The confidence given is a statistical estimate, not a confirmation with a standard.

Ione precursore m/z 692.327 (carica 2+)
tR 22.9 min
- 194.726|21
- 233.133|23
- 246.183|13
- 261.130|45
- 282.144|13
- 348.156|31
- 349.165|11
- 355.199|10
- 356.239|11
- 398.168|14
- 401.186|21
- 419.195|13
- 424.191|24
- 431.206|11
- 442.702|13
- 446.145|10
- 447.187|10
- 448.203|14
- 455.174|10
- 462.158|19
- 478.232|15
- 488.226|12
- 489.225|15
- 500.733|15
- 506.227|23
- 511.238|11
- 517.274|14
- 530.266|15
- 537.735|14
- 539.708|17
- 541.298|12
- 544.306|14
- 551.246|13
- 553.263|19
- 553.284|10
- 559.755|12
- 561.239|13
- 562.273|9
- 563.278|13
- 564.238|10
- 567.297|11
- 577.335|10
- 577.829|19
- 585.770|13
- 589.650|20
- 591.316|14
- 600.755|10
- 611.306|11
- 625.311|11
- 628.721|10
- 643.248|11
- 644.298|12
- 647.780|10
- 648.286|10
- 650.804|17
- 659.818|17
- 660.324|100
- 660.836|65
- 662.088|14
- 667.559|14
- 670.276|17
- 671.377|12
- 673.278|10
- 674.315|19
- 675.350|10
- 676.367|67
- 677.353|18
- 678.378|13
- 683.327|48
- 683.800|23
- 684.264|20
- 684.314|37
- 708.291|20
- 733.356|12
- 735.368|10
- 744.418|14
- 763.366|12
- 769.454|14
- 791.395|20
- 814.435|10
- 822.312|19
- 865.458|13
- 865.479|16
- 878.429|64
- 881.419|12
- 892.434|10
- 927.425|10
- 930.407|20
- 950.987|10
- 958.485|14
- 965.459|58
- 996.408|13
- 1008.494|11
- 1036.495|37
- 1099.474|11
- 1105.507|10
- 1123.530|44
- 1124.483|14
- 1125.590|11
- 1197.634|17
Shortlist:
1. M[Oxidation]LSASSDPM[Oxidation]SVVK (confidence 99%)
Chemical formula: C56H98N14O22S2; Monoisotopic mass: 1382.6422 Da; Explained intensity: 40%; Cleavages seen: 7 of 12; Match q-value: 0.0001; Observed mass: 1382.639 Da; Order not fixed by the main ion series: M1-L2, P8-V11, V12-K13
Peak labels:
- y2, 246.183
- y6, 676.367
- y7, 791.395
- y8, 878.429
- y9, 965.459
- y10, 1036.495
- y11, 1123.530
- y11²⁺, 562.273
- b2, 261.130
- b3, 348.156
- b4, 419.195
- b5, 506.227
- b7, 708.291
- y8-CH4SO, 814.435
- y8-NH3²⁺, 431.206
- y11-H2O, 1105.507
- y11-CH4SO²⁺, 530.266
- y11-H2O²⁺, 553.263
- b4-CH4SO, 355.199
- b4-H2O, 401.186
- a2, 233.133
- a5, 478.232
- prec-CH4SO²⁺, 660.324
- prec-H2O²⁺, 683.327

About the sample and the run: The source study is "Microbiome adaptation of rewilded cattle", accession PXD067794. organism=Bos taurus. Sample details: material: feces; setting: rewilded free-ranging herd, forest and coastal foraging; extract: microbial cell protein, in-gel tryptic digest. The proteins had been digested by trypsin. The data come from timsTOF Pro.